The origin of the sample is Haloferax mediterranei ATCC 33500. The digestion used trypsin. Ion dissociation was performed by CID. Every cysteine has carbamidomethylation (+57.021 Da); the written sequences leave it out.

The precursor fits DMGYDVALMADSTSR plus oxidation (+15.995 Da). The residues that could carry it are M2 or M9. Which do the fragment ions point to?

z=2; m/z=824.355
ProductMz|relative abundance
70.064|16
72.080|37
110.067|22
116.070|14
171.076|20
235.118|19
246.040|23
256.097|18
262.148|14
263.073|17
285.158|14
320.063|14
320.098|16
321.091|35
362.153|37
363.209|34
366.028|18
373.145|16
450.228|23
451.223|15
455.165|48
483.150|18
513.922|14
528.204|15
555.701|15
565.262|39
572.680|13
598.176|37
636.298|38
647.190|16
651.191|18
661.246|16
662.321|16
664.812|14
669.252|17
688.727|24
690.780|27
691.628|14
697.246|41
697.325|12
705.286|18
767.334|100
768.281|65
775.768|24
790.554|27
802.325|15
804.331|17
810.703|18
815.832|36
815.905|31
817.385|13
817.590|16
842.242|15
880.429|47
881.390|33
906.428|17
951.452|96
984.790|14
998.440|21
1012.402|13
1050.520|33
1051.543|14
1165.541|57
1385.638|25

The peptide is DM(+15.99)GYDVALMADSTSR; the site is M2. y7 at 767.334, b7 at 768.281 and y9 at 951.452 can be explained by M2 but not by M9.

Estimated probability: 99%
Annotated peaks:
| m/z | ion |
|---|---|
| 767.334 | y7 |
| 951.452 | y9 |
| 768.281 | b7 |
| 1165.541 | y11 |
| 880.429 | y8 |
| 697.246 | b6 |
| 565.262 | y5 |
| 636.298 | y6 |
| 598.176 | b5 |
| 72.080 | imm. V |
| 815.832 | p-17^2+ |
| 1050.520 | y10 |
| 1385.638 | y13 |
| 450.228 | y4 |
| 483.150 | b4 |
| 669.252 | a6 |
| 263.073 | b2 |
| 664.812 | y12^2+ |
| 262.148 | y2 |
| 1012.402 | b9 |